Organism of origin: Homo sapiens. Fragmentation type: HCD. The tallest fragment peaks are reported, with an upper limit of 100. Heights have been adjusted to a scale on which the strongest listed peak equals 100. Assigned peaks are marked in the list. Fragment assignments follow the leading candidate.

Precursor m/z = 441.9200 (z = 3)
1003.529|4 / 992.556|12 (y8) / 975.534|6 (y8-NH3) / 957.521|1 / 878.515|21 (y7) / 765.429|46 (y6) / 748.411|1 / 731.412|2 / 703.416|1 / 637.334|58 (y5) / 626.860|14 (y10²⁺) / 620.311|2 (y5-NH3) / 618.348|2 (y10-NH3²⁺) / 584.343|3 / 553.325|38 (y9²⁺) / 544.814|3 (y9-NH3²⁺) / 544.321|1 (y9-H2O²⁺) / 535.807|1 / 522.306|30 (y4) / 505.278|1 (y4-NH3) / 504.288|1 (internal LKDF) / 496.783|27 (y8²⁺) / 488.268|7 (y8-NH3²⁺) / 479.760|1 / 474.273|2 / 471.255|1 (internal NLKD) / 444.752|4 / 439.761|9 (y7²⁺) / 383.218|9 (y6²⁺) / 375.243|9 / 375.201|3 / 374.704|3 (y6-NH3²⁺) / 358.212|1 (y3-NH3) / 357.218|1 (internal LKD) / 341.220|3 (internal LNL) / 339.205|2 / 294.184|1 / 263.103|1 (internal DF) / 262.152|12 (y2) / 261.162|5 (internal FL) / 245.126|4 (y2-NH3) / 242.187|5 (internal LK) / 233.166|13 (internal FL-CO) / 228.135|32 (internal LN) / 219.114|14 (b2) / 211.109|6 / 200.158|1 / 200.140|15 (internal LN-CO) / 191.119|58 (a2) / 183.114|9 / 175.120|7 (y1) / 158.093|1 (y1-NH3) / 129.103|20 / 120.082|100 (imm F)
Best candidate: AFLNLKDFISR (confidence 99%)
Mods: none
Calculated mass: 1322.7347 Da
Precursor error: +2.6 ppm
Protein match: Glutathione S-transferase Mu 5 (GSTM5, P46439)
Species: Homo sapiens
Neutral mass: 1322.738 Da
Order not fixed by the main ion series: F8-I9